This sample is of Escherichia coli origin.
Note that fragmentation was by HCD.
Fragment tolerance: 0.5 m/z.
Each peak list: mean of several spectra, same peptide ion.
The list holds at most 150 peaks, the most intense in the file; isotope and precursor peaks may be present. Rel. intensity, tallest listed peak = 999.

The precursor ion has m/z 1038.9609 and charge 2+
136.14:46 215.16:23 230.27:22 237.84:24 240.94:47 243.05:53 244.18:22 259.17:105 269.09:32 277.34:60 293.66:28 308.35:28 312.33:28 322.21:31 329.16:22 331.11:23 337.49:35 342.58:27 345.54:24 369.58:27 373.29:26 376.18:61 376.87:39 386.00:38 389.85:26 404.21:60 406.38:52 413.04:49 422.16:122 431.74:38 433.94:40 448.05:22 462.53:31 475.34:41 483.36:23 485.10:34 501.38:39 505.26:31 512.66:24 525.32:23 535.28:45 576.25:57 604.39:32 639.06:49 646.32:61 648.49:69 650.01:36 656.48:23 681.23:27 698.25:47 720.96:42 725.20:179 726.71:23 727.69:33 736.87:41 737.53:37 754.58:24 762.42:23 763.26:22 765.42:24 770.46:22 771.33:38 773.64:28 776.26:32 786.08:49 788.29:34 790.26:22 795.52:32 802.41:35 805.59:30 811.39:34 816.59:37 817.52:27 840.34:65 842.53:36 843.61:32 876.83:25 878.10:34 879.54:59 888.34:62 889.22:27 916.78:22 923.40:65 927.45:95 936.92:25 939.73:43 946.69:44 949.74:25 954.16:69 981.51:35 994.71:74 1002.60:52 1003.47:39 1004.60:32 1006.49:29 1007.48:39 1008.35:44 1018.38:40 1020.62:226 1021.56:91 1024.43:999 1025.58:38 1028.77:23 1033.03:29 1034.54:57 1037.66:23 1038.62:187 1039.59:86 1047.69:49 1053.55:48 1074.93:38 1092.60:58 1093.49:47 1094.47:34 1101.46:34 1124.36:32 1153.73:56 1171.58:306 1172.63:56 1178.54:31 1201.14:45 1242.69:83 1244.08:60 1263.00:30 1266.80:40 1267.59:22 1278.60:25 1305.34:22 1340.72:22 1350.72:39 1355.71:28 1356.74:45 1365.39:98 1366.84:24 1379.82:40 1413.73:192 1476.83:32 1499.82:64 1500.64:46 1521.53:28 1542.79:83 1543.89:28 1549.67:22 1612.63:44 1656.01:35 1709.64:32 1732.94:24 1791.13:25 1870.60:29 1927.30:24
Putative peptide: EEYLEGNAFPSDSSTQFR
Chance of being right: 99%
Lower-ranked matches: none close
PTMs: none; Elemental formula: C90H129N23O34; Matched intensity: 36%; Backbone bonds with an ion: 12 of 17; Order not shown by the fragments: S13-Q16, F17-R18
Fragment matches:
- Imm-Y, 136.14
- b2, 259.17
- y2, 322.21
- b3-H2O, 404.21
- b3, 422.16
- b4, 535.28
- b5-H2O, 646.32
- y6, 725.20
- y7, 840.34
- b8-H2O, 888.34
- b8-H2O iso1, 889.22
- y8, 927.45
- y9-H2O, 1006.49
- y9-NH3, 1007.48
- y9, 1024.43
- b9, 1053.55
- y10, 1171.58
- y10 iso1, 1172.63
- y11, 1242.69
- y12, 1356.74
- y13, 1413.73
- y14, 1542.79
- y14 iso1, 1543.89